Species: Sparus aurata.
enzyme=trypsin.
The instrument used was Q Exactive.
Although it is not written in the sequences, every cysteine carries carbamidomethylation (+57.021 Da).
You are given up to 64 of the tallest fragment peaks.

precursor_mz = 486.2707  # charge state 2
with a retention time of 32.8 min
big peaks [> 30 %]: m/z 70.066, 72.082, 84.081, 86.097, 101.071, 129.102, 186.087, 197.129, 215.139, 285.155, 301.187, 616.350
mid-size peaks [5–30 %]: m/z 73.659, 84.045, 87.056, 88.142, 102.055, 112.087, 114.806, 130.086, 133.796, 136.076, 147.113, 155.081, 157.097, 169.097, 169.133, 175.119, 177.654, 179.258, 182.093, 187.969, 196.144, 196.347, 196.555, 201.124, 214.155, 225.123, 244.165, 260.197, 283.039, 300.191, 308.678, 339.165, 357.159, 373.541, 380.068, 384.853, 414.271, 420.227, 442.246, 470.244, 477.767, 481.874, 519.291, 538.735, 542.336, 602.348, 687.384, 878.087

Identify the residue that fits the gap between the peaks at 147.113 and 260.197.
The distance between the peaks is 113.084, which fits the residue mass of leucine or isoleucine (L/I), 113.084.

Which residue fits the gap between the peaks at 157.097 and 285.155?
Observed difference: 128.058. Matching residue: glutamine (Q). Residue mass: 128.059.

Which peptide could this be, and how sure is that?
VGQAPVCLK (almost certain)

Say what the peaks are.
70.066 → immonium P
72.082 → immonium V
84.045 → immonium Q-NH3
84.081 → immonium K-NH3
86.097 → immonium L/I
101.071 → immonium Q
129.102 → a2
130.086 → y1-NH3
147.113 → y1
157.097 → b2
169.097 → int AP
169.133 → int PV-CO
186.087 → int GQ
197.129 → int PV
260.197 → y2
285.155 → b3
308.678 → y5++
339.165 → b4-NH3
357.159 → int PVC
420.227 → y3
470.244 → int PVCL
519.291 → y4
616.350 → y5
687.384 → y6

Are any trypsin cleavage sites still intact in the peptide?
The peptide contains none.

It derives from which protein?
Crystallin, lambda 1 (CRYL1, A0A671UE50), residues 179 to 187.

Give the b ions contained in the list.
b2 and b3.

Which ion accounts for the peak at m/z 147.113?
The peak at m/z 147.113 is assigned to y1, which represents the last residue (K), charge 1+.